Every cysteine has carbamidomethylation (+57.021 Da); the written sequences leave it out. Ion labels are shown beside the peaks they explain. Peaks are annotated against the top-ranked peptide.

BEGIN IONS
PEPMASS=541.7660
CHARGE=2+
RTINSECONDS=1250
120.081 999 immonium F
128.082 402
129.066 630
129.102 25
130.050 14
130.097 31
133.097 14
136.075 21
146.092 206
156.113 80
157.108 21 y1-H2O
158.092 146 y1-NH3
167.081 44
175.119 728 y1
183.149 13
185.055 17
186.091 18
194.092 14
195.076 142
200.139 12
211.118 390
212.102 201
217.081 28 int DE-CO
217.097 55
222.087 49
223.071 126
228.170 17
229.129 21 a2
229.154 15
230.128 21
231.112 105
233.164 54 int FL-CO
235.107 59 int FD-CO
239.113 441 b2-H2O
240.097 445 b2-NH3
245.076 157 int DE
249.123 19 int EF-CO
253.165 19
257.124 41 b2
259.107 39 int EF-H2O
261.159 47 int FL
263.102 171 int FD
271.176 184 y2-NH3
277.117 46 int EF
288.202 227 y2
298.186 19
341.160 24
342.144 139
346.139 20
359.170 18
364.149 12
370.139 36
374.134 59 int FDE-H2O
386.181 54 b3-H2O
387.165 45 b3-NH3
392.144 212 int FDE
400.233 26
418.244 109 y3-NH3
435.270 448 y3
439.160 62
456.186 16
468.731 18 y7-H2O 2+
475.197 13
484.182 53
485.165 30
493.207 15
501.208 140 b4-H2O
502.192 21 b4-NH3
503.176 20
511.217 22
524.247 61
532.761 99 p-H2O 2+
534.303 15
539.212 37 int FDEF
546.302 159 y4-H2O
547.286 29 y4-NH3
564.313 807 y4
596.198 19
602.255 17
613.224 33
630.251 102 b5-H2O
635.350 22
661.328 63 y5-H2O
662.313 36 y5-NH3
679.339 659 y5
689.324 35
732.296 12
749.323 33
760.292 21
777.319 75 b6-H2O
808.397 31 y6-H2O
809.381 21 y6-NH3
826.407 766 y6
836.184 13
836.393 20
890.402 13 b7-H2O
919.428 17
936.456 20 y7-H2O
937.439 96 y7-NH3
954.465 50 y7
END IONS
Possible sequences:
* QQFDEFLR	secure, 99%
Chemical formula: C49H71N13O15 | Calculated monoisotopic mass: 1081.5193 Da | Mass error: -1.7 ppm | Bond coverage: 7 of 7 | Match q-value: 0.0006 | Protein: Putative hydroxylamine oxidoreductase hao (hao_2, A0A2C9CG41) | Organism: Kuenenia stuttgartiensis

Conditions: Species listed for the study: Candidatus Kuenenia stuttgartensis and Candidatus Brocadia sapporoensis. Experimental condition: material: enrichment culture biomass. Digestion enzyme: trypsin. MS/MS on Q Exactive, fragmentation by HCD.